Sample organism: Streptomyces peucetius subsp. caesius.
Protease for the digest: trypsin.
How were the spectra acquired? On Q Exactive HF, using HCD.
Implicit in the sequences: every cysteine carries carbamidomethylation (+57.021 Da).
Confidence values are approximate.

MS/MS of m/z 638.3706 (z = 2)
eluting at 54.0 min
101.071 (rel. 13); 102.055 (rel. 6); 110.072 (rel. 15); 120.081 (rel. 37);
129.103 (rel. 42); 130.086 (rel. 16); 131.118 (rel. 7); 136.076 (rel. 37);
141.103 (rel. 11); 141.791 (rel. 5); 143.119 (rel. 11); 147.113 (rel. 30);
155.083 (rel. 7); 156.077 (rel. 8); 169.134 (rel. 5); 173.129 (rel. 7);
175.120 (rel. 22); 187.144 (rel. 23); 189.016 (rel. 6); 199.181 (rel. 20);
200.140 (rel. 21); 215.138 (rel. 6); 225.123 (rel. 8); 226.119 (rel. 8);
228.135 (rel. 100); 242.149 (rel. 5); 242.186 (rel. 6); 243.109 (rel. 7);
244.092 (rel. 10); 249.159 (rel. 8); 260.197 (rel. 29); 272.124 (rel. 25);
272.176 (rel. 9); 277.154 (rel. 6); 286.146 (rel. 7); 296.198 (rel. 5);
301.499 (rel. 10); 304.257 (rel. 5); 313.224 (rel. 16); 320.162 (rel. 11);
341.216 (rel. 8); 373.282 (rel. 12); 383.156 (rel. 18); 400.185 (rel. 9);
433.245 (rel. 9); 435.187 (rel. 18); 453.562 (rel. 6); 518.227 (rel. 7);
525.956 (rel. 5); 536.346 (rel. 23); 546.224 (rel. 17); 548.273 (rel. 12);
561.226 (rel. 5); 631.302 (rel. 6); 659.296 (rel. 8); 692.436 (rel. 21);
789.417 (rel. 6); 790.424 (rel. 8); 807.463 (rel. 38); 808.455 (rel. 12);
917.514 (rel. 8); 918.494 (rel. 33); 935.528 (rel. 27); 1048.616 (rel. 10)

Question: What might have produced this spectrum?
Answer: GGLIQDGVYILK
Estimated confidence: firm

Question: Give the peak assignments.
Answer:
228.135  b3
129.103  y1-H2O
807.463  y7
136.076  Y immonium
918.494  y8-NH3
147.113  y1
260.197  y2
935.528  y8
272.124  DGV internal
536.346  y4
200.140  a3
692.436  y6
435.187  DGVY internal
130.086  y1-NH3
313.224  a4
101.071  Q immonium
373.282  y3
320.162  GVY internal
244.092  QD internal
1048.616  y9
433.245  GVYI internal
400.185  QDGV internal
917.514  y8-H2O
249.159  YI-CO internal
341.216  b4
277.154  YI internal
242.186  y2-H2O
242.149  IQ internal

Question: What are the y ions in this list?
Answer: y1, y2, y3, y4, y6, y7, y8 and y9.

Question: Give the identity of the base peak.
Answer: Peak m/z 228.135 -> b3: the first 3 residues (GGL), charge 1+.